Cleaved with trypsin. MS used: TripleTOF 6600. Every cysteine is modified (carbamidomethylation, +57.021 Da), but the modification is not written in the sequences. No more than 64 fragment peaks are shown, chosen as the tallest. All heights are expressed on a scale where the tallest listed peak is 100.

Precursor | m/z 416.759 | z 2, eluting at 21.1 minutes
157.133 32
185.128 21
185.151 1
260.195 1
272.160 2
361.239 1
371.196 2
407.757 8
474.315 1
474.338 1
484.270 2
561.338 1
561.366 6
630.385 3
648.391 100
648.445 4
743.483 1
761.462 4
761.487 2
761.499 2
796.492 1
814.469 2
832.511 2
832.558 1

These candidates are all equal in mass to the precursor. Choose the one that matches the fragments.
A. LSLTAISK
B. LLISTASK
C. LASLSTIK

Candidate C: LASLSTIK. Count of matched b and y ions: 0 for A, 0 for B and 6 for C.

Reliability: probable
Annotation: 157.133 [a2], 185.128 [b2], 260.195 [y2], 272.160 [b3], 361.239 [y3], 407.757 [precursor-H2O^2], 561.366 [y5], 630.385 [y6-H2O], 648.391 [y6], 832.511 [precursor]